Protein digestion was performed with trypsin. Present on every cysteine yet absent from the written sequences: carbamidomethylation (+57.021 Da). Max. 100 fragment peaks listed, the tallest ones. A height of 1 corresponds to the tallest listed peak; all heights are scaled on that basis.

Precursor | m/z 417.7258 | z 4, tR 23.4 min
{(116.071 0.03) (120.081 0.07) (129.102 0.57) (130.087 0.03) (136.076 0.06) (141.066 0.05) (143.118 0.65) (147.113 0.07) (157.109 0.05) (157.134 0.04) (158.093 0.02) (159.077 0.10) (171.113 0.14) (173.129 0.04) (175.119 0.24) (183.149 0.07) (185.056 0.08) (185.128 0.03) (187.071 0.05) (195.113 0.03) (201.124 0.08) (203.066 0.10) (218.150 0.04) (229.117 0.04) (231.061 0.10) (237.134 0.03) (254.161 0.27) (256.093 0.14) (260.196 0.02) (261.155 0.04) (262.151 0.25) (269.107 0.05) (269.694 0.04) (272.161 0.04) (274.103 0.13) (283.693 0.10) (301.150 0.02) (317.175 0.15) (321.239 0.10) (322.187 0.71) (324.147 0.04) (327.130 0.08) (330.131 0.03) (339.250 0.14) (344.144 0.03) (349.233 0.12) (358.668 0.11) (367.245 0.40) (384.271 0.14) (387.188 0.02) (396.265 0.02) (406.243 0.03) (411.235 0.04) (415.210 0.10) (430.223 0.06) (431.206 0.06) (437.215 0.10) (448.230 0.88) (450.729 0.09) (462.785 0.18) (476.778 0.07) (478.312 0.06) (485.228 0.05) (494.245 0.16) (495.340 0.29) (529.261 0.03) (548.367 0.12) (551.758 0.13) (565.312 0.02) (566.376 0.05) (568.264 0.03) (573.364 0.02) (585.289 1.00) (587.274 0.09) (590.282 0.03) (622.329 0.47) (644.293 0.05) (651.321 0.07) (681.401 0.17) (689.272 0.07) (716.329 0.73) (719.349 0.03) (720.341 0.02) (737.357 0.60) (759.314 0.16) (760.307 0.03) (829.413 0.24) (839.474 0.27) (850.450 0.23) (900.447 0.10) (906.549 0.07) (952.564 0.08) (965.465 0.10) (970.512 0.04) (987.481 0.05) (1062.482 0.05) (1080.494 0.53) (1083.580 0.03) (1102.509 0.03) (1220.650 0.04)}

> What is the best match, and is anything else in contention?
RPIKADSAIMHWSR, 99%

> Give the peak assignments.
| m/z | ion |
|---|---|
| 585.289 | y4 |
| 448.230 | y3 |
| 716.329 | y5 |
| 367.245 | b3 |
| 495.340 | b4 |
| 839.474 | b8 |
| 254.161 | b2 |
| 262.151 | y2 |
| 829.413 | y6 |
| 175.119 | y1 |
| 681.401 | b6 |
| 494.245 | y8^2+ |
| 256.093 | int(ADS-18) |
| 339.250 | a3 |
| 551.758 | y9^2+ |
| 274.103 | int(ADS) |
| 548.367 | b5-18 |
| 349.233 | b3-18 |
| 358.668 | y5^2+ |
| 159.077 | int(SA) |
| 283.693 | b5^2+ |
| 203.066 | int(DS) |
| 900.447 | y7 |
| 415.210 | y6^2+ |
| 587.274 | y10^2+ |
| 450.729 | y7^2+ |
| 185.056 | int(DS-18) |
| 952.564 | b9 |
| 651.321 | y11^2+ |
| 476.778 | b9^2+ |
| 478.312 | b4-17 |
| 430.223 | y3-18 |
| 431.206 | y3-17 |
| 187.071 | int(AD) |
| 566.376 | b5 |
| 987.481 | y8 |
| 141.066 | int(SA-18) |
| 157.109 | y1-18 |
| 269.107 | int(MH) |
| 272.161 | int(SAI) |
| 157.134 | int(AI-28) |
| 1220.650 | b11 |
| 411.235 | b8-18^2+ |
| 324.147 | int(HW) |
| 185.128 | int(AI) |
| 237.134 | b2-17 |
| 568.264 | y4-17 |
| 1102.509 | y9 |
| 158.093 | y1-17 |
| 387.188 | int(DSAI) |

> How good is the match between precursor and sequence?
theoretical_mz=417.7254; error=+0.9 ppm.

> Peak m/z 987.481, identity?
m/z 987.481 = y8; the last 8 residues (SAIMHWSR), charge 1+.